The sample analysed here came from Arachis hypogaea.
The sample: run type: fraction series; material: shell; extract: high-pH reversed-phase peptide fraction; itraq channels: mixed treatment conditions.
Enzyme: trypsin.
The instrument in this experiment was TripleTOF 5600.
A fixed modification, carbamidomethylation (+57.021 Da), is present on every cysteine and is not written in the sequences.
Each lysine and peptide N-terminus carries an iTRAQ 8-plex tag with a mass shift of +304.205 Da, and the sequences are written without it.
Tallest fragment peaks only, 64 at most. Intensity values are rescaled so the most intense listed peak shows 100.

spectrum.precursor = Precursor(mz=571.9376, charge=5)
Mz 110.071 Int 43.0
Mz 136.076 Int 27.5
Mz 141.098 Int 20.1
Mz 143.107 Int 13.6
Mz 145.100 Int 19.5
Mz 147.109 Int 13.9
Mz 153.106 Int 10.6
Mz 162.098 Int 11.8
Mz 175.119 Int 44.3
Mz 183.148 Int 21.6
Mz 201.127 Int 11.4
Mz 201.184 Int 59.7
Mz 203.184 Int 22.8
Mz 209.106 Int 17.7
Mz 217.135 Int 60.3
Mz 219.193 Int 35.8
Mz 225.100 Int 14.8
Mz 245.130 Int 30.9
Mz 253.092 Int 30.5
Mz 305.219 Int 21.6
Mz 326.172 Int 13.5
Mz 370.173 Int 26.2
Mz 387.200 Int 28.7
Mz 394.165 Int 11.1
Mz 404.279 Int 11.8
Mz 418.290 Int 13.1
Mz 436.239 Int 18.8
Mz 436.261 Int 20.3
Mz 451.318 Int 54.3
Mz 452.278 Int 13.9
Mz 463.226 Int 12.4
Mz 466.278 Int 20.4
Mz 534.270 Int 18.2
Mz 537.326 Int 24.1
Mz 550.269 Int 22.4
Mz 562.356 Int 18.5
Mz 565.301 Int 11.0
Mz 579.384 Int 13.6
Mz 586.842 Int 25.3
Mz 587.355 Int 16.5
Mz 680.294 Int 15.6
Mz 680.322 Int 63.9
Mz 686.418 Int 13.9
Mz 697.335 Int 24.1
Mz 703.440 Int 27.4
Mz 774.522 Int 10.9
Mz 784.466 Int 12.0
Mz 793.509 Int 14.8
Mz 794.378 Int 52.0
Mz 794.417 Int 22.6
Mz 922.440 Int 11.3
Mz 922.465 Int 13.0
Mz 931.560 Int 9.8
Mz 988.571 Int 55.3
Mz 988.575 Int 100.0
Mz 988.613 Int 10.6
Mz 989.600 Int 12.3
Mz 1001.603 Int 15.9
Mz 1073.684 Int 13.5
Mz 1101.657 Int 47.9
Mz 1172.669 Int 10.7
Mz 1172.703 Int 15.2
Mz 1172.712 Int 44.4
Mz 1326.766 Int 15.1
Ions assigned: 451.318 (y1 +K) | 793.509 (y4 +TLQ) | 1001.603 (y6 +HA) | 1326.766 (y9 +PID) | 703.440 (b3 +RLE) | 931.560 (b5 +VE) | 466.278 (b5(2+)) | 988.571 (b6 +G) | 1101.657 (b7 +L) | 1172.703 (b8 +A) | 562.356 (y2-17) | 686.418 (b3-17) | 326.172 (int PID) | 534.270 (int PIDHA) | 110.071 (imm(H))
Assignment: RLEVEGLAPFIPIDHATLQK, 99%
Modified residues: only the fixed ones
Elemental formula: C117[13C]14H215N33[15N]2O35
Precursor mass error: -0.5 ppm
Backbone bonds with an ion: 9 of 19
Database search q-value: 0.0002
Order not fixed by the main ion series: R1-E3, V4-E5, P9-I11, P12-D14, H15-A16, T17-Q19